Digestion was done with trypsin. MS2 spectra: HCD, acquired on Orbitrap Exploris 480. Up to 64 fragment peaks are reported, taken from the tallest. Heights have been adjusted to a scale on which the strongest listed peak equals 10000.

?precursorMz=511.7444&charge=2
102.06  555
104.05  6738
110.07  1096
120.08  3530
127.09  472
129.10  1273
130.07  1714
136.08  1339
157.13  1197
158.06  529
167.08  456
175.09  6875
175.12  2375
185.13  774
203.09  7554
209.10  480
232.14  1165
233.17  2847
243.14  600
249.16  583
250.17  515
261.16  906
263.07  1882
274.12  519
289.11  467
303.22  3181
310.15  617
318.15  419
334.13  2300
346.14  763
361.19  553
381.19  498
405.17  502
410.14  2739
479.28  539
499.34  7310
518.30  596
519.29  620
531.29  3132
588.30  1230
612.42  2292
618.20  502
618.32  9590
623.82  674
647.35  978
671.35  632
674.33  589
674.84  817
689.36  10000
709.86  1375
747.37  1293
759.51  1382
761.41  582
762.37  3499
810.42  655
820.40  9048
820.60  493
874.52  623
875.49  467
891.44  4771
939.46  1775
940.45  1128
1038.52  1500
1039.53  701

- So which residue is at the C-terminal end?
  Arginine, written R.

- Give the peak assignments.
  689.36: y7 | 618.32: y6 | 820.40: y8 | 203.09: b2 | 175.09: a2 | 104.05: immonium M | 891.44: y9 | 531.29: y5 | 175.12: y1 | 334.13: b3 | 232.14: y2 | 671.35: y7-18 | 243.14: internal-LE | 102.06: immonium E | 274.12: internal-AMA | 405.17: b4

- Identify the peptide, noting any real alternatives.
  MAMASGLEGR
Match confidence: 99%
Further peaks fit a co-eluting peptide: M[Oxidation]DFLPVKR (2+), giving 263.07: b2 | 303.22: y2 | 410.14: b3 | 499.34: y4 | 612.42: y5 | 874.52: y7